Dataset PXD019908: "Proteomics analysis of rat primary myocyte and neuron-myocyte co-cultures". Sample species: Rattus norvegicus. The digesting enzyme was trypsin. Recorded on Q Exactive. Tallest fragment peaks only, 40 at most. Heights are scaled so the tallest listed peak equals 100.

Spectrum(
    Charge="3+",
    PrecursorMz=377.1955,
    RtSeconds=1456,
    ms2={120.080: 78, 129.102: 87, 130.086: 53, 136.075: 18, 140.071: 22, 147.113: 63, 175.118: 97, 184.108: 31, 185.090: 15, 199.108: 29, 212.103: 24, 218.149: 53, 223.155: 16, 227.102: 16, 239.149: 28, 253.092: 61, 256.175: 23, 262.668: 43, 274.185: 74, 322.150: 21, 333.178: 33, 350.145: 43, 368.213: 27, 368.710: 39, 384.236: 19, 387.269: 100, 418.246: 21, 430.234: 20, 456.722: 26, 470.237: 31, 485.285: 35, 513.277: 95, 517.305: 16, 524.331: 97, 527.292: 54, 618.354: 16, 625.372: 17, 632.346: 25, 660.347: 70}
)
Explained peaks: y1 147.113 | y2 218.149 | y3 333.178 | y4 470.237 | b2 256.175 | b3 384.236 | b4 513.277 | b5 660.347 | b7++ 456.722 | y1-H2O 129.102 | y1-NH3 130.086 | b2-NH3 239.149 | b2-NH3++ 120.080 | b3-NH3++ 184.108 | a4 485.285
Candidate sequences:
  VRQEFHDAK: 99%
Formula: C49H76N16O15; Bond coverage: 7 of 8; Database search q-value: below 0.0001; Order not shown by the fragments: V1-R2